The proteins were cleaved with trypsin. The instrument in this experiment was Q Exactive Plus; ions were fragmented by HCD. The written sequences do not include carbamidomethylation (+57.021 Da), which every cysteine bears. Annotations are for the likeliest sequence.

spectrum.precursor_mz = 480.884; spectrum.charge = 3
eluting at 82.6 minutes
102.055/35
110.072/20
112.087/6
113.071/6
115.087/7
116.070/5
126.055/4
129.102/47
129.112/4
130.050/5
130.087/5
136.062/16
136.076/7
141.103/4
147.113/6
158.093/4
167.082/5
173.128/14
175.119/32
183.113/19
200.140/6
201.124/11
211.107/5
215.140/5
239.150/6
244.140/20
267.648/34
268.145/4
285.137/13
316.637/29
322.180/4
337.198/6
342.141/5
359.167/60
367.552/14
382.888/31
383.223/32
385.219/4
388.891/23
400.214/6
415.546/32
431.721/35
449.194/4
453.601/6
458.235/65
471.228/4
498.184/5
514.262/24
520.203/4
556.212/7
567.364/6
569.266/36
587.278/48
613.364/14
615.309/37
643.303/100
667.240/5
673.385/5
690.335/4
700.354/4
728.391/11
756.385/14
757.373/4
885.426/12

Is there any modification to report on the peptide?
Yes, it is modified: phosphorylation on S10.

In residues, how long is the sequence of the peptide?
The peptide is 11 residues long.

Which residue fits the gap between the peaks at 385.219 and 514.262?
gap=129.043; residue=glutamate (E); residue mass=129.043

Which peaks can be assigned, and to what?
175.119  y1
556.212  y4
385.219  b3
514.262  b4
643.303  b5
756.385  b6
885.426  b7
158.093  y1-NH3
244.140  y2-H3PO4
359.167  y3-H3PO4
458.235  y4-H3PO4
587.278  y5-H3PO4
667.240  y5-H2O
520.203  y8-NH3++
239.150  b2-NH3
615.309  a5
728.391  a6
102.055  imm E
112.087  imm R-NH3
129.112  imm R

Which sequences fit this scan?
1. VREEEIEVDS(+79.97)R (prob. 0.99)

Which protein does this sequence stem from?
Nucleolar and coiled-body phosphoprotein 1 (NOLC1, Q14978), residues 628 to 638.

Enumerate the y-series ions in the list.
y1 and y4.

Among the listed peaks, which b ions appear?
b3, b4, b5, b6 and b7.

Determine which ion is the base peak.
mz=643.303; ion=b5; description=the first 5 residues (VREEE), charge 1+